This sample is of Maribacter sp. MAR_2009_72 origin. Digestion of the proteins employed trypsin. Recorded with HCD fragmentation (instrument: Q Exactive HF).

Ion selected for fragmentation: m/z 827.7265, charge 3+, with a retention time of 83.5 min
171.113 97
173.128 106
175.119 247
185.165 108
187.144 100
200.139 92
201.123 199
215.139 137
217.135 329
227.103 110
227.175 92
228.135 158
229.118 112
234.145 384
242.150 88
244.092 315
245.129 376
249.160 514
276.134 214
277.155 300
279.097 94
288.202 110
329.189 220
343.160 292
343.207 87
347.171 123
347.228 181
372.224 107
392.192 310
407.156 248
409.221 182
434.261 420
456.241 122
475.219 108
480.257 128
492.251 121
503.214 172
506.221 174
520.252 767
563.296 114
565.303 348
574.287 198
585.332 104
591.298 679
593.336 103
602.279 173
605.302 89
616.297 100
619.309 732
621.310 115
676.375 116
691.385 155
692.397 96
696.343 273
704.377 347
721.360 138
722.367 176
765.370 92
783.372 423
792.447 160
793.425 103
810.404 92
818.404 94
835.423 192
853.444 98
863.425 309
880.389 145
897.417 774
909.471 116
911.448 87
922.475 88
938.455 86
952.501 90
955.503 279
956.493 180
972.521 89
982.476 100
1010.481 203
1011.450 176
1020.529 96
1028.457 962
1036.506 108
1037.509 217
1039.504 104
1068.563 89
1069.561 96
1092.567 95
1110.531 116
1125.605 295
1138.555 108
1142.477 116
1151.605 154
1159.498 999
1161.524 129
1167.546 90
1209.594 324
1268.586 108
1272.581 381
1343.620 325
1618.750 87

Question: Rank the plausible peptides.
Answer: LYDQVPFFQALMMNSMMSLSK
Probability: 99%

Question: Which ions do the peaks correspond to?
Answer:
ion	m/z
y2 +SK	234.145
y3 +L	347.228
y4 +S	434.261
y5 +M	565.303
y6 +M	696.343
y7 +S	783.372
y7^2+	392.192
y8 +N	897.417
y9 +M	1028.457
y10 +M	1159.498
y11 +L	1272.581
y12 +A	1343.620
y14 +FQ	1618.750
b2 +LY	277.155
b5 +DQV	619.309
b7 +PF	863.425
b9 +FQ	1138.555
b10 +A	1209.594
y7-H2O	765.370
y8-NH3	880.389
y9-NH3^2+	506.221
y10-NH3	1142.477
y18-H2O^2+	1036.506
b4-NH3	503.214
b5-NH3	602.279
a2	249.160
internal SL-CO	173.128
internal QV-CO	200.139
internal SL	201.123
internal PF-CO	217.135
internal QV	228.135
internal DQ	244.092
internal PF	245.129
internal FQ	276.134
internal YD	279.097
internal DQV	343.160
internal FQA	347.171
internal YDQ	407.156
internal PFFQ	520.252
internal PFFQAL	704.377

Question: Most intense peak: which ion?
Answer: m/z 1159.498: y10, the last 10 residues (MMNSMMSLSK), charge 1+.